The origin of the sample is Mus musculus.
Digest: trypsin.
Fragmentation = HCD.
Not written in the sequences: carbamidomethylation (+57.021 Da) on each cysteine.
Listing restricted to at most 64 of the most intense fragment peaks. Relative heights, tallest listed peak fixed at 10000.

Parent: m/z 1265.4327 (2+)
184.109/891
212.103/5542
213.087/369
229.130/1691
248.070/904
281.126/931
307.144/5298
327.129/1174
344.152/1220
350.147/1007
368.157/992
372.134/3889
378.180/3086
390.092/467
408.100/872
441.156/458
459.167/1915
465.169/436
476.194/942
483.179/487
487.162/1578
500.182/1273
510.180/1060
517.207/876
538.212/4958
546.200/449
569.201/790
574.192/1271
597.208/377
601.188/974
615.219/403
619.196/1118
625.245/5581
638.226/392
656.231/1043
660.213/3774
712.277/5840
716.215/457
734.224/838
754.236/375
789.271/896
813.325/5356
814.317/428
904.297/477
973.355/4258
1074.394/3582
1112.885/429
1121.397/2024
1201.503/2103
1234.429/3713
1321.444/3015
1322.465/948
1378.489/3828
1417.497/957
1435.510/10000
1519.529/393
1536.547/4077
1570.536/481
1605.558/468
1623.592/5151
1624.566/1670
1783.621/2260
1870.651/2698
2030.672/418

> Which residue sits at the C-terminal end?
K (lysine).

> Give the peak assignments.
184.11 internal PN-CO | 212.10 internal PN | 213.09 internal DP | 248.07 internal CS | 307.14 y2 | 327.13 internal DPN | 372.13 internal PNC | 378.18 y3 | 390.09 internal CSC-H2O | 408.10 internal CSC | 459.17 internal PNCS | 487.16 internal DPNC | 500.18 b4 | 538.21 y4 | 619.20 internal PNCSC | 625.25 y5 | 660.21 b5 | 712.28 y6 | 813.33 y7 | 973.36 y8 | 1074.39 y9 | 1112.89 y20-NH3^2 | 1121.40 y20^2 | 1234.43 y10 | 1378.49 y12 | 1417.50 y13-H2O | 1435.51 y13 | 1519.53 y14-NH3 | 1536.55 y14 | 1623.59 y15 | 1783.62 y16 | 1870.65 y17 | 2030.67 y18

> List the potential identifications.
[+42.0106]-MDPNCSCSTGGSCTCTSSCACK
Estimated confidence: confident

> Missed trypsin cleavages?
Count: 0.